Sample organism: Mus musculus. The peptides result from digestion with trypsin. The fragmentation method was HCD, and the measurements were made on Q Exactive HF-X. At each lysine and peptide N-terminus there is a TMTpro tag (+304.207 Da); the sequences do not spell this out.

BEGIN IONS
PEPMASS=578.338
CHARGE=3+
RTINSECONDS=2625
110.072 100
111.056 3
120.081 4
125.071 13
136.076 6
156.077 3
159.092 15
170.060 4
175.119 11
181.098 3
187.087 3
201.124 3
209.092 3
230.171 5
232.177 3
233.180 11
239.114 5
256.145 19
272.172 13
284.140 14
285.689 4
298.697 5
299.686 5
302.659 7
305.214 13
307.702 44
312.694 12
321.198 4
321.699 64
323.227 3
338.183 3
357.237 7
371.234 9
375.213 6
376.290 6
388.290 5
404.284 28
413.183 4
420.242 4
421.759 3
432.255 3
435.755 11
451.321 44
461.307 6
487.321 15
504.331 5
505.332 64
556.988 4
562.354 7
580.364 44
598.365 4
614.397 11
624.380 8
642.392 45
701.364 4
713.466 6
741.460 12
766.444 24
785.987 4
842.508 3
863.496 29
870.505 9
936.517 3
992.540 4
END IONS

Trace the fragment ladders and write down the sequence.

Precursor: m/z 578.338; charge: 3+; neutral mass: 1731.992 Da.

Take water plus a proton (19.018) as the start and read the y series from the C-terminus:
y1 451.321: +432.303 = K(+304.21)
y2 580.364: +129.043 = E
y3 766.444: +186.080 = W
y4 863.496: +97.052 = P
y5 992.540: +129.044 = E
Whole peptide (MH+) minus the last y ion: 740.46 = a gap that this step does not resolve

b series (read from the N-terminus; start 1.007, a proton):
b1 404.284: +403.277 = V with the terminal +304.21
b2 505.332: +101.048 = T
b3 642.392: +137.060 = H
b4 741.460: +99.068 = V
b5 870.505: +129.045 = E

The matching peptide is VTHVEPWEK; 1731.981 Da is its calculated mass.

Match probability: 99%
Matched peaks:
| m/z | ion |
|---|---|
| 110.072 | H immonium |
| 159.092 | W immonium |
| 239.114 | TH internal |
| 256.145 | PW-CO internal |
| 284.140 | PW internal |
| 305.214 | intact tag |
| 312.694 | b3-H2O²⁺ |
| 321.699 | b3²⁺ |
| 338.183 | THV internal |
| 371.234 | b4²⁺ |
| 375.213 | y3-NH3²⁺ |
| 376.290 | a1 |
| 404.284 | b1 |
| 413.183 | EPW internal |
| 432.255 | y4²⁺ |
| 435.755 | b5²⁺ |
| 451.321 | y1 |
| 487.321 | b2-H2O |
| 505.332 | b2 |
| 562.354 | y2-H2O |
| 580.364 | y2 |
| 614.397 | a3 |
| 624.380 | b3-H2O |
| 642.392 | b3 |
| 713.466 | a4 |
| 741.460 | b4 |
| 766.444 | y3 |
| 842.508 | a5 |
| 863.496 | y4 |
| 870.505 | b5 |
| 992.540 | y5 |